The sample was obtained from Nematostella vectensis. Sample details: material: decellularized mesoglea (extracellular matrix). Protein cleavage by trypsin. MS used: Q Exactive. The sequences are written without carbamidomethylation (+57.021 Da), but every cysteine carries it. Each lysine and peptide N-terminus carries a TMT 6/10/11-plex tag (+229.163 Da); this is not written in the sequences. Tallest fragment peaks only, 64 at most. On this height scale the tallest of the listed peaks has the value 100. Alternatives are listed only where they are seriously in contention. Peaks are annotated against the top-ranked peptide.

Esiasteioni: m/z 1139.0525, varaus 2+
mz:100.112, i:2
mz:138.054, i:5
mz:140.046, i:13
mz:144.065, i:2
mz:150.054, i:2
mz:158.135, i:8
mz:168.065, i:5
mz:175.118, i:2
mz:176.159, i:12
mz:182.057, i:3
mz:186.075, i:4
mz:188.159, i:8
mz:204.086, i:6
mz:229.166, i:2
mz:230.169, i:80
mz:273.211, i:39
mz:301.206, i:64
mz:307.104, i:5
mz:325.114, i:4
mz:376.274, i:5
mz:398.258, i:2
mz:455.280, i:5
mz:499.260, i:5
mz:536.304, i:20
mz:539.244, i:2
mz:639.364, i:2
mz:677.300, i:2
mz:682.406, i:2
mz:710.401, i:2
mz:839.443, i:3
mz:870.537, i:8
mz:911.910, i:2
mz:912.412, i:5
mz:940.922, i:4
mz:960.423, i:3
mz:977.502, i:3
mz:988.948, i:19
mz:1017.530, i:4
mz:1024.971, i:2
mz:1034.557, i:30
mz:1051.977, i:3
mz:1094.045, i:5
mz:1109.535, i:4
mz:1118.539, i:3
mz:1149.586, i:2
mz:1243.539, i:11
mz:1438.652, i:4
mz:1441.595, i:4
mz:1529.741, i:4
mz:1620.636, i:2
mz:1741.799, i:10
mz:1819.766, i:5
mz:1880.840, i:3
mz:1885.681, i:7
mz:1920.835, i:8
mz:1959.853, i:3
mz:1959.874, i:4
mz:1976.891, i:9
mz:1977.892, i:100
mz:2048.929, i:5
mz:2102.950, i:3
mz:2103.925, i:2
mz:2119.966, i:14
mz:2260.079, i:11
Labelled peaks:
ion	m/z
tag ion	230.169
a1	273.211
b1	301.206
y1	376.274
b2	398.258
b3	455.280
internal DLRN	499.260
y2	536.304
internal PGPSAE	539.244
b5	639.364
a6	682.406
b6	710.401
b7	839.443
y13++	911.910
y13++ iso1	912.412
y15++	988.948
y6-NH3	1017.530
y6	1034.557
y7	1149.586
b10	1243.539
y9	1438.652
b14	1741.799
y15-NH3	1959.874
y15	1976.891
Hits:
#1 APGPSAECEDLRNDCK: high
Elemental formula: C87[13C]8H155N25[15N]2O33S2; Calculated monoisotopic mass: 2276.0931 Da; Share of listed intensity explained: 53%; Bonds covered: 10 of 15; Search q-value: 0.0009; Protein: ShKT domain-containing protein (NEMVEDRAFT_v1g241092, A7RW24); Protein's organism: Nematostella vectensis; Measured neutral mass: 2276.090 Da; Order taken from the database: P4-S5, C8-E9, L11-D14